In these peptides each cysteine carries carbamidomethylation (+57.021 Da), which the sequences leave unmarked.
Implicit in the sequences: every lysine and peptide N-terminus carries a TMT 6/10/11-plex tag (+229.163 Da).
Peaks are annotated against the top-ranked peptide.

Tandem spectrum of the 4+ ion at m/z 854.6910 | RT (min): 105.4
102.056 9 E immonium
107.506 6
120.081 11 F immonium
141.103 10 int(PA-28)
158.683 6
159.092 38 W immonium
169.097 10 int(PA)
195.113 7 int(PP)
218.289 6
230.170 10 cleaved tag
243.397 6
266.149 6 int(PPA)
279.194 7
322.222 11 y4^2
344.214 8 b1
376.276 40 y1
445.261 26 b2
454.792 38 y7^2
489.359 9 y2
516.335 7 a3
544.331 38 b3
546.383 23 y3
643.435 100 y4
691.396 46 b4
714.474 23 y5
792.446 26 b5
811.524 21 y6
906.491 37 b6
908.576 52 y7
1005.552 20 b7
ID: NTVFTNVGETSDGGVWWEGLEPPAPGIK 99%
Formula: C150[13C]8H237N35[15N]2O47 | Calculated mass: 3414.7502 Da | Intensity explained: 95% | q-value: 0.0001 | Source protein: phosphoenolpyruvate carboxykinase (GTP) (pck2, Q6P3H6) | Species: Danio rerio | Measured neutral mass: 3414.735 Da | Residues whose order the peaks leave open: G8-E21

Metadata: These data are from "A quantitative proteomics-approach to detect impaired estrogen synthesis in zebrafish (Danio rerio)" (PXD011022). The sample is from Danio rerio. Conditions of this sample: material: liver; time: 21 days exposure. Proteolysis: trypsin. Note that the instrument was Q Exactive.